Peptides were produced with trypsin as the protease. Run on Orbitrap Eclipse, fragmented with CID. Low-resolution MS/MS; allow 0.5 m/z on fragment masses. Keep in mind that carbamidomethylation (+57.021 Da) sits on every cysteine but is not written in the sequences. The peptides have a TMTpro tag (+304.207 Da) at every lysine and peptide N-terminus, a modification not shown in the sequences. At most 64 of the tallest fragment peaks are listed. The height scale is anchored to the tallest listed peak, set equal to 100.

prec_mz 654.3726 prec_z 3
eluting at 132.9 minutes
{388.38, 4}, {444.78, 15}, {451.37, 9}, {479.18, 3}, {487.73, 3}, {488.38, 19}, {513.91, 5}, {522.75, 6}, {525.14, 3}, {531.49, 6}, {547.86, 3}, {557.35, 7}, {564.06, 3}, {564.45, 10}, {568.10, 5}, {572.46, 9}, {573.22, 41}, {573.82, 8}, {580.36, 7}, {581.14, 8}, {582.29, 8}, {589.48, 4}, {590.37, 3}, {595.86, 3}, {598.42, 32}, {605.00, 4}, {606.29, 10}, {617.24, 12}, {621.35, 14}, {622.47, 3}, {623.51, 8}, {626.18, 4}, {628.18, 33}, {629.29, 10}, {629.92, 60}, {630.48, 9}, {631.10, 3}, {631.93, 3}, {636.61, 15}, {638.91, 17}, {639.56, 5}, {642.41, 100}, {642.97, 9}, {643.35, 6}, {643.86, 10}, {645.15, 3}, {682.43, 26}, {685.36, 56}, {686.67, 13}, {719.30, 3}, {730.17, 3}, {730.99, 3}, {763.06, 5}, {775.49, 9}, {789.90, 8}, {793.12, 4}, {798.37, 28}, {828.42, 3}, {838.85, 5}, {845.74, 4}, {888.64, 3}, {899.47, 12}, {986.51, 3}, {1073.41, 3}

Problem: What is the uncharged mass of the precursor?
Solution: Applying (m/z − 1.00728) × 3 yields 1960.096 Da.

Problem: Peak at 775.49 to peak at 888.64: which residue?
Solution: The gap equals 113.15 and corresponds to leucine or isoleucine (L/I), which has a residue mass of 113.08.

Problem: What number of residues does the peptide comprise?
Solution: It contains 14 residues.

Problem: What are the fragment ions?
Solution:
598.42	y4
685.36	y5
798.37	y6
899.47	y7
986.51	y8
531.49	b2
775.49	b4
888.64	b5
444.78	b5++
488.38	b6++
638.91	b9++
682.43	b10++
730.99	b11++
573.22	b8-H2O++
629.92	b9-H2O++

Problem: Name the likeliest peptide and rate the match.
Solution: LLPFLSSTISPYYR
How sure: 99%

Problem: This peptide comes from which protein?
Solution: Alpha-crystallin A chain (Cryaa, P24622), residues 36 to 49.

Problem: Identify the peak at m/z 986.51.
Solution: The peak at m/z 986.51 comes from y8, that is, the last 8 residues (STISPYYR), charge 1+.